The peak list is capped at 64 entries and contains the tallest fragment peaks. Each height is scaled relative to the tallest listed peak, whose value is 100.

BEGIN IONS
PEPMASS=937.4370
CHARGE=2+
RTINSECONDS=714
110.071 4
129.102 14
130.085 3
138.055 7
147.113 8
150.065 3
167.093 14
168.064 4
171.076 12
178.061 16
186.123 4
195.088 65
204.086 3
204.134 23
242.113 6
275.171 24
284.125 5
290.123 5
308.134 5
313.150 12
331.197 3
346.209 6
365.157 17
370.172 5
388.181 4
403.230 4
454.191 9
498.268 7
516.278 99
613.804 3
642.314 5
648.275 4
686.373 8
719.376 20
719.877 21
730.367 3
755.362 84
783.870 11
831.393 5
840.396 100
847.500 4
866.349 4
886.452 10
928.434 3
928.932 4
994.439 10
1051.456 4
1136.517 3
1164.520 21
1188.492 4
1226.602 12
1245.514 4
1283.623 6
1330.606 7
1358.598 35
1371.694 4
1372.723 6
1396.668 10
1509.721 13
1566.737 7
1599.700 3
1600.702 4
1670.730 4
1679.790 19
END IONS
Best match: GHP(ox)GP(ox)P(ox)GP(ox)P(ox)GEQGLP(ox)GAAGK
Certainty: more likely than not
Peak annotations:
m/z 840.396: y18^2+
m/z 516.278: y6
m/z 755.362: y16^2+
m/z 195.088: b2
m/z 1358.598: b14
m/z 275.171: y3
m/z 204.134: y2
m/z 1679.790: y18
m/z 365.157: b4
m/z 129.102: y1-18
m/z 167.093: a2
m/z 1509.721: y16
m/z 1226.602: y13
m/z 313.150: internal P(ox)GAA
m/z 171.076: internal P(ox)G
m/z 783.870: y17^2+
m/z 1396.668: y15
m/z 454.191: internal P(ox)GP(ox)P(ox)G
m/z 147.113: y1
m/z 1330.606: a14
m/z 1566.737: y17
m/z 1283.623: y14
m/z 346.209: y4
m/z 242.113: internal P(ox)GA
m/z 284.125: internal P(ox)GP(ox)
m/z 370.172: internal P(ox)GAAG
m/z 290.123: b3-18
m/z 308.134: b3
m/z 642.314: y14^2+
m/z 831.393: y18-18^2+
m/z 928.932: precursor-17^2+
m/z 648.275: b7
m/z 1245.514: b13
m/z 1188.492: b12
m/z 403.230: y5
m/z 1670.730: b18
m/z 186.123: y2-18
m/z 110.071: imm. H
m/z 1600.702: b17 isotope
m/z 613.804: y13^2+
m/z 1599.700: b17
m/z 928.434: precursor-18^2+
m/z 130.085: y1-17

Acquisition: The sample material stems from Homo sapiens. Recorded for this sample: strain: LN308 glioblastoma cell line; material: conditioned medium (secretome); medium: serum-free DMEM; extract: ethanol-precipitated proteins, tryptic digest. Enzymatic digestion was performed using trypsin. Spectra from Q Exactive, fragmentation method HCD.